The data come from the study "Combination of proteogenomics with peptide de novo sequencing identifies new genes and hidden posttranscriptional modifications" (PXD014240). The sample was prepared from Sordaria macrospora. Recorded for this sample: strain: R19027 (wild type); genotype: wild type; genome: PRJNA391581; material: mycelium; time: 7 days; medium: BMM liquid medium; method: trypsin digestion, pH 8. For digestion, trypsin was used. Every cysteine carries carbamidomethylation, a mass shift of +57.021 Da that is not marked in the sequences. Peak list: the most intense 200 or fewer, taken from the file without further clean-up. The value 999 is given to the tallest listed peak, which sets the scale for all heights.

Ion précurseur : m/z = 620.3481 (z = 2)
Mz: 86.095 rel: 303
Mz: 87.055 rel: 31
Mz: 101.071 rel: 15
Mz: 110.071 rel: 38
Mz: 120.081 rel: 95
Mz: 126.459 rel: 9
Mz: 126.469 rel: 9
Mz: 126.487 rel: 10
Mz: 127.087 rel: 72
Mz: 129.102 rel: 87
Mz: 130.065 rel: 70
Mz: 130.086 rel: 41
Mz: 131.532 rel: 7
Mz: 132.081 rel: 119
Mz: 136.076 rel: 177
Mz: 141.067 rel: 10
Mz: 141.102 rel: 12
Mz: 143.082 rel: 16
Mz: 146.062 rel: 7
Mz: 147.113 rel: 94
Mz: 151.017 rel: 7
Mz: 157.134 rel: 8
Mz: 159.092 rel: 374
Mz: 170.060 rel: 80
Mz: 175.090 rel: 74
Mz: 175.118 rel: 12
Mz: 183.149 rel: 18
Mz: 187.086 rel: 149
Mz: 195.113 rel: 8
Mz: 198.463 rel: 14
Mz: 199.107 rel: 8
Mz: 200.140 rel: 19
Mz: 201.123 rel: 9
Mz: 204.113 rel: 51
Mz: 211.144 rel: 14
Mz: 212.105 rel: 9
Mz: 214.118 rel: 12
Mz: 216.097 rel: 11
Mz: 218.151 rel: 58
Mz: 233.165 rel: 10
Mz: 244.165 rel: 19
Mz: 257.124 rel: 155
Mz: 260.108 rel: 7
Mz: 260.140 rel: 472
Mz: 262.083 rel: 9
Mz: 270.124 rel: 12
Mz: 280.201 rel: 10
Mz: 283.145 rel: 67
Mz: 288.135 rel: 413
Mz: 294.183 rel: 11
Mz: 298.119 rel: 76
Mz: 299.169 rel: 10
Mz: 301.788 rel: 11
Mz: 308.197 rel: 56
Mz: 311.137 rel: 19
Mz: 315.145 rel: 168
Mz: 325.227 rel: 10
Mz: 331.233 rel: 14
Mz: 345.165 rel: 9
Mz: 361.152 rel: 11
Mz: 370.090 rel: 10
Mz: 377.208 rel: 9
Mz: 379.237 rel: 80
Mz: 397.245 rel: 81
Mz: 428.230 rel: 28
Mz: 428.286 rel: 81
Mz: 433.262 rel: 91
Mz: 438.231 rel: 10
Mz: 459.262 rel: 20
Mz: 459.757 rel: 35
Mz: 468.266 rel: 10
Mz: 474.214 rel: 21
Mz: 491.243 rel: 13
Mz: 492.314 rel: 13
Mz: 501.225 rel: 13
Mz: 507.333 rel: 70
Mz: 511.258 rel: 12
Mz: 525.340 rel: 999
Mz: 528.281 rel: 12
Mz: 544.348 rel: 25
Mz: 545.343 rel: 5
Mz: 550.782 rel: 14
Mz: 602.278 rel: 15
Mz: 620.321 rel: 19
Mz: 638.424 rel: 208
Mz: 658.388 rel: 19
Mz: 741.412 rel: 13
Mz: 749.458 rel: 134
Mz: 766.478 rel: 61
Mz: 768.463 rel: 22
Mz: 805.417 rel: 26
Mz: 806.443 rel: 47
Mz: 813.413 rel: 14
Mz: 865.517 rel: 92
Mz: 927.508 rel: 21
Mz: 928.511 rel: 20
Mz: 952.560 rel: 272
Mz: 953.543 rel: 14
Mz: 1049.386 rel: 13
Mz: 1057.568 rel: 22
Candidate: TWWQIPPIAK 99%
Modified residues: none; Elemental formula: C62H90N14O13; Matched intensity: 64%; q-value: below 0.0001
Fragment annotation:
| m/z | ion |
|---|---|
| 86.095 | immonium L/I |
| 101.071 | immonium Q |
| 129.102 | y_1-H2O |
| 130.086 | y_1-NH3 |
| 147.113 | y_1 |
| 159.092 | immonium W |
| 183.149 | int IP-CO |
| 195.113 | int PP |
| 200.140 | y_2-H2O |
| 201.123 | y_2-NH3 |
| 211.144 | int IP |
| 218.151 | y_2 |
| 260.140 | a_2 |
| 270.124 | b_2-H2O |
| 288.135 | b_2 |
| 308.197 | int IPP |
| 315.145 | int WQ |
| 331.233 | y_3 |
| 379.237 | int PPIA |
| 428.230 | int WQI |
| 428.286 | y_4 |
| 468.266 | y_8-NH3^2 |
| 474.214 | b_3 |
| 501.225 | int WWQ |
| 525.340 | y_5 |
| 602.278 | b_4 |
| 638.424 | y_6 |
| 749.458 | y_7-NH3 |
| 766.478 | y_7 |
| 952.560 | y_8 |